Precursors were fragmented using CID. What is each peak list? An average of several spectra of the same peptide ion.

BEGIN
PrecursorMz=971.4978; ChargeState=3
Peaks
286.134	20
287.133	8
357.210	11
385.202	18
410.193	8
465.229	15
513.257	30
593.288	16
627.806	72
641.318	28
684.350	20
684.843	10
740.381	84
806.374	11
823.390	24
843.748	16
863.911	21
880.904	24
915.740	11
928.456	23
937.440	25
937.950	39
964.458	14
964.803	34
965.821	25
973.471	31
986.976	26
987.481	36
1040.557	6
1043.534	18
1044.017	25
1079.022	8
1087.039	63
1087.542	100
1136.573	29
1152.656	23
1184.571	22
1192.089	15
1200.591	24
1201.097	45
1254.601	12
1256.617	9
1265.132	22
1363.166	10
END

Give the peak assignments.
y7+	928.456
y10+	1254.601
y10++	627.806
y11++	684.350
y13++	823.390
y14++	880.904
y15++	937.440
y16++	986.976
y17++	1043.534
y18++	1087.039
y19++	1136.573
y20++	1200.591
b3+	286.134
b4+	385.202
b5+	513.257
b6+	641.318
b7+	740.381
b11+	1152.656
y20-NH3++	1192.089
y23-NH3++	1363.166
a4+	357.210
precursor-NH3+++	965.821
b3+ isotope	287.133
y11++ isotope	684.843
y15++ isotope	937.950
y16++ isotope	987.481
y18++ isotope	1087.542
y20++ isotope	1201.097

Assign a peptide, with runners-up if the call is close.
GIDVQQVSLVIN[+0.9840]YDLPTQPENYLHR
ID confidence: very high, 99%
Not ruled out: n/a

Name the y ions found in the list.
y7, y10, y11, y13, y14, y15, y16, y17, y18, y19 and y20.

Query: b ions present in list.
b3, b4, b5, b6, b7 and b11.